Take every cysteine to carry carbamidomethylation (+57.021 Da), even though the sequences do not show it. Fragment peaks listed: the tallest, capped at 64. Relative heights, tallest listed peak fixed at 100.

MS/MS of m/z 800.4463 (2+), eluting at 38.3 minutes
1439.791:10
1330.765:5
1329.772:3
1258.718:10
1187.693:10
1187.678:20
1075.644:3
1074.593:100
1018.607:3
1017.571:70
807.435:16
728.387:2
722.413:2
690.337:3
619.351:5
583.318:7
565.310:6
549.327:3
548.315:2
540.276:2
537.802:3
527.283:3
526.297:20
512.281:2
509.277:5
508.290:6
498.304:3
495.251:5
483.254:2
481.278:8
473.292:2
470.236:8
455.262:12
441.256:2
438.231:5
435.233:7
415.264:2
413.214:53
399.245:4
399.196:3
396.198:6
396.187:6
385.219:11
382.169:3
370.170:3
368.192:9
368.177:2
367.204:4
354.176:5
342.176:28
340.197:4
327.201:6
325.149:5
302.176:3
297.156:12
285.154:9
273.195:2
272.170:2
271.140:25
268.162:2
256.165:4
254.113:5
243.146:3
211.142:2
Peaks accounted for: y2 +PR at 272.170, y3 +Y at 435.233, y4 +L at 548.315, y5 +A at 619.351, y7 +ST at 807.435, y9 +PI at 1017.571, y10 +G at 1074.593, y10^2+ at 537.802, y11 +I at 1187.678, y12 +A at 1258.718, b3 +AAQ at 271.140, b4 +A at 342.176, b5 +A at 413.214, b6 +I at 526.297, b7 +G at 583.318, y14-H2O at 1439.791, b3-NH3 at 254.113, b4-NH3 at 325.149, b5-NH3 at 396.187, b6-H2O at 508.290, b7-H2O at 565.310, a3 at 243.146, a5 at 385.219, a6 at 498.304, internal-PI at 211.142, internal-AAI at 256.165
Plausible peptides:
1) AAQAAIGPISTALYPR | firm
Mods: none
Formula: C72H118N20O21
Monoisotopic mass: 1598.8780 Da
Precursor error: +0.0 ppm
Share of listed intensity explained: 72%
Bonds covered: 10 of 15
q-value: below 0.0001
Protein's organism: Caulobacter vibrioides

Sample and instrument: The sample was prepared from Caulobacter vibrioides NA1000. The sample: strain: NA1000; material: whole cells. The digest was prepared with trypsin. Data acquired on timsTOF Pro.